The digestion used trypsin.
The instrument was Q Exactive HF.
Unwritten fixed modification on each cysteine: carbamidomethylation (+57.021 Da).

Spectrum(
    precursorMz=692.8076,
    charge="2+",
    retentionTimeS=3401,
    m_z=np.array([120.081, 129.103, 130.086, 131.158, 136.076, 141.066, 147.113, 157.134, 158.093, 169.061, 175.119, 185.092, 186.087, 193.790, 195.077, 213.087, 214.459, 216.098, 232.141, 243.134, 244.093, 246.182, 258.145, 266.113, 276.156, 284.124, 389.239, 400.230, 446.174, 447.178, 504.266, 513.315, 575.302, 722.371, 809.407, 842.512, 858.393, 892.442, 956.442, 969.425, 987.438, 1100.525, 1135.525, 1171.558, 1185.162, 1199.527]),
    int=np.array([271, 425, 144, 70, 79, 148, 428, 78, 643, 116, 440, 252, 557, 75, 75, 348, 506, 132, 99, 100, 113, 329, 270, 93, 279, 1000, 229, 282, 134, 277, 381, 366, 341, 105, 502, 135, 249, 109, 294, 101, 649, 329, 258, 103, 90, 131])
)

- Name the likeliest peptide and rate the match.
  NADQM[Oxidation]SFADIEK
Posterior probability: 99%
Alternatives: none close

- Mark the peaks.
  120.081: imm. F
129.103: y1-H2O
130.086: y1-NH3
147.113: y1
158.093: a2
169.061: b2-NH3
186.087: b2
258.145: y2-H2O
276.156: y2
389.239: y3
504.266: y4
575.302: y5
722.371: y6
809.407: y7
892.442: y8-CH4SO
956.442: y8
1135.525: y10-CH4SO
1199.527: y10

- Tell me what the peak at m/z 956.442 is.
  Peak m/z 956.442 -> y8: the last 8 residues (MSFADIEK), charge 1+.